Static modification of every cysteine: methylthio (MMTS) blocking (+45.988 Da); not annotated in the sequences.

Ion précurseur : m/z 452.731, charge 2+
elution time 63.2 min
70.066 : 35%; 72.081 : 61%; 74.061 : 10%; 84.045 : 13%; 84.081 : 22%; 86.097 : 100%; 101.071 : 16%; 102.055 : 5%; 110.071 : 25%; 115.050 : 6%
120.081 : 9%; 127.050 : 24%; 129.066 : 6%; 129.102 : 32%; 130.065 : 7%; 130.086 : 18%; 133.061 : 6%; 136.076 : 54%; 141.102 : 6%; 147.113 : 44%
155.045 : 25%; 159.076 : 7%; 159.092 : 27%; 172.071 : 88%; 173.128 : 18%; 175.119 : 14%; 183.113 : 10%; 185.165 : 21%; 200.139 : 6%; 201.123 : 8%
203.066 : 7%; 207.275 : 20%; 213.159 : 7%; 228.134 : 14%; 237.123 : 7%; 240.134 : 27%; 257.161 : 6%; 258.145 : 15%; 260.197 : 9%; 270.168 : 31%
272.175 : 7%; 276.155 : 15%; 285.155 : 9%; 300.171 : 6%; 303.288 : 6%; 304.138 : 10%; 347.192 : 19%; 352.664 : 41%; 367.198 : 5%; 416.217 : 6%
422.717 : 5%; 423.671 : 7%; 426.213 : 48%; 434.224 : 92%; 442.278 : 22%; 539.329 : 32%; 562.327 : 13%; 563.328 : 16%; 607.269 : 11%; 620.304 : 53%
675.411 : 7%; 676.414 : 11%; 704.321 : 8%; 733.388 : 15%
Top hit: GNLWSAEK
Confidence: secure
Other contenders: -
Formula: C40H61N11O13 | Calculated mass: 903.4450 Da | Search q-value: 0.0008 | Protein: Anillin (Anln, Q8K298) | Location: 440-447 | Observed mass: 903.447 Da
Peak assignments:
ion	m/z
imm. E-H2O	84.045
imm. K-NH3	84.081
imm. L/I	86.097
imm. E	102.055
y1-H2O	129.102
y1-NH3	130.086
y1	147.113
b2-NH3	155.045
int SA	159.076
imm. W	159.092
b2	172.071
int NL-CO	200.139
int NL	228.134
a3	257.161
y2-H2O	258.145
int LW-CO	272.175
y2	276.155
b3	285.155
int LW	300.171
y3	347.192
y6++	367.198
y4-H2O	416.217
y4	434.224
y5	620.304
y6	733.388

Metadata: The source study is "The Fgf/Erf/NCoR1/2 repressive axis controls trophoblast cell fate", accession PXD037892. organism=Mus musculus. The sample: strain: TSGFP trophoblast stem cell line; material: trophoblast stem cells; genotype: Tbl1x-3xFlag overexpression; treatment: PD0325901; dose: 3 µM; extract: anti-FLAG co-immunoprecipitation of nuclear extract, on-bead digest; method: Q Exactive HF. Protease used: trypsin. The fragments were produced by HCD.